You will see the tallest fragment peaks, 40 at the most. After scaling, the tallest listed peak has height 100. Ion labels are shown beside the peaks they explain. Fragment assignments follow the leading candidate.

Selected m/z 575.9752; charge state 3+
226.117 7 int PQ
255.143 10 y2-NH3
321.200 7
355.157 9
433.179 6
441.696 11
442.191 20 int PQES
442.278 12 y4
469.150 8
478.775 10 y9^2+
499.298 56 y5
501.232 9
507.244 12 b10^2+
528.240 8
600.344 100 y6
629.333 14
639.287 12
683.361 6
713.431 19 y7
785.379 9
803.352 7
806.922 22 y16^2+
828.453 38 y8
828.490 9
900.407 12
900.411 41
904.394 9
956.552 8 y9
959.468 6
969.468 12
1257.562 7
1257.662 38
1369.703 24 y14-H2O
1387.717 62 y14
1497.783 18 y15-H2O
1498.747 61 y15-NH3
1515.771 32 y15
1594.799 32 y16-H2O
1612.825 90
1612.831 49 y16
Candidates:
1. IPQESGGTKDITGGLPR (confidence 0.99)
Formula: C73H124N22O26
Calculated monoisotopic mass: 1724.9057 Da
Bonds covered: 9 of 16
Protein: DNA-directed RNA polymerase subunit beta' (rpoC, P0A8T8)
Position in protein: 1124-1140
Taxon: Escherichia coli
Precursor neutral mass: 1724.904 Da

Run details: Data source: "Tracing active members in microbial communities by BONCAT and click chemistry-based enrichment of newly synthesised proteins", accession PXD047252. The study's record names Saccharomyces cerevisiae and Escherichia coli str. K-12 substr. W3110. Recorded for this sample: extract: newly synthesised protein eluate (amino acid-blocked streptavidin beads). The protein sample was treated with trypsin for digestion. Tandem mass spectra were obtained on Bruker Daltonics timsTOF series.